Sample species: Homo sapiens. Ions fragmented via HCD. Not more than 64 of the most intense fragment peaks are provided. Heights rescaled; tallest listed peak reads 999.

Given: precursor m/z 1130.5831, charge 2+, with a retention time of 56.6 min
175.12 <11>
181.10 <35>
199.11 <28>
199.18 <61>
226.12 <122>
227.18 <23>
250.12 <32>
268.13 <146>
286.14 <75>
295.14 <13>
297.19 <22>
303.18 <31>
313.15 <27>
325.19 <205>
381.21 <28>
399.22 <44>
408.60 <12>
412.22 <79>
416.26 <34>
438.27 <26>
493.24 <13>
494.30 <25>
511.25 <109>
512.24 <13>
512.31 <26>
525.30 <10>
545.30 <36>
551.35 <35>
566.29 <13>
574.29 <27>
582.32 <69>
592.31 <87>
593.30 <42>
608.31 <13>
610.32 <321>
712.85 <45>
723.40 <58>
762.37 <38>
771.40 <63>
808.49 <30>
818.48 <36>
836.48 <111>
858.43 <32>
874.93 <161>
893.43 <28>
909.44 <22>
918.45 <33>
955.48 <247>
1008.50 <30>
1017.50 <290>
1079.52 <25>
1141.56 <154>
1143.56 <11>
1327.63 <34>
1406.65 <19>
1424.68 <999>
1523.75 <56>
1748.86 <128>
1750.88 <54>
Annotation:
ion	m/z
y1	175.12
y3	303.18
y4	416.26
y5	545.30
y7	771.40
y8	858.43
y9	955.48
y10	1141.56
y12	1327.63
y13	1424.68
y13++	712.85
y14	1523.75
y14++	762.37
y16	1748.86
y16++	874.93
y17++	918.45
y19++	1017.50
b2	227.18
b5	512.31
b8	836.48
y17-H2O++	909.44
y19-H2O++	1008.50
b5-H2O	494.30
b8-H2O	818.48
a2	199.18
a8	808.49
int(PT-H2O)	181.10
int(PT)	199.11
int(PQ)	226.12
int(PTS-H2O)	268.13
int(PTS)	286.14
int(SPQ-H2O)	295.14
int(SPQ)	313.15
int(PQV)	325.19
int(IPTS)	399.22
int(SPQV)	412.22
int(PTSPQ)	511.25
int(PQVPGE)	608.31
int(PTSPQV)	610.32
Peptide matches: {"LIPTSPQVPGEWPSPEELGAR": 0.99}
Chemical formula: C102H158N26O32; Monoisotopic mass: 2259.1535 Da; Explained intensity: 86%; Bonds covered: 14 of 20; Taxon: Homo sapiens; Observed mass: 2259.152 Da